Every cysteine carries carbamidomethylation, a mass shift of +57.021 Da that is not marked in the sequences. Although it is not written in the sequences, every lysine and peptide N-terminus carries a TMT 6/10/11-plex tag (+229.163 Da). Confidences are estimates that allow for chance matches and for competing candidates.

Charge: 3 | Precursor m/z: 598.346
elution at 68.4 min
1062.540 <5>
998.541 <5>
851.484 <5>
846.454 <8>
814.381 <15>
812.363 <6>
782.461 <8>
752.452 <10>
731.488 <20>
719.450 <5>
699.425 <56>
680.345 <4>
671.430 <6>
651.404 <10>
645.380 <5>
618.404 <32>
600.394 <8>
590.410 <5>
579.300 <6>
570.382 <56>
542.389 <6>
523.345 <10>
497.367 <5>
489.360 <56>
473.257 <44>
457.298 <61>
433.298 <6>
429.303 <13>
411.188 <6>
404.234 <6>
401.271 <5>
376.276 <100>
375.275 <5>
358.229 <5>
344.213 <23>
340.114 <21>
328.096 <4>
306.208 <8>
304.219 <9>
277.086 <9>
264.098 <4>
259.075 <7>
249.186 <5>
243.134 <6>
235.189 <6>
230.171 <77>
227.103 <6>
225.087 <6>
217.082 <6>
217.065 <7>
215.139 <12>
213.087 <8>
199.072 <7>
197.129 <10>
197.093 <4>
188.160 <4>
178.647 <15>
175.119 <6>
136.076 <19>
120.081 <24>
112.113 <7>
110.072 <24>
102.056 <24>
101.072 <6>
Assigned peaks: y1 +K (376.28), y2 +I (489.36), y3 +E (618.40), y4 +L (731.49), b1 +N (344.21), b2 +L (457.30), b3 +I (570.38), b4 +E (699.43), b5 +M[Oxidation] (846.45), b7 +SE (1062.54), y3-H2O (600.39), b5-CH4SO (782.46), b7-CH4SO (998.54), a2 (429.30), a3 (542.39), a4 (671.43), int SE-H2O (199.07), int IE-CO (215.14), int SE (217.08), int IE (243.13), int EM[Oxidation]-H2O (259.08), int EM[Oxidation] (277.09), immonium E (102.06), whole tag (230.17)
Likeliest peptide: NLIEM[Oxidation]SELEIK (0.99)
PTMs: oxidation on M5 | Elemental formula: C73[13C]8H139N15[15N]2O25S | Calculated mass: 1792.0058 Da | Intensity explained: 62% | Bond coverage: 9 of 10 | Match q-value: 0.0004 | From protein: Sorting nexin-5 (Snx5, Q9D8U8) | Precursor neutral mass: 1792.016 Da

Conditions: The sample derives from Mus musculus. The sample: material: skeletal muscle. The sample was digested using trypsin. Spectrometer: Q Exactive HF.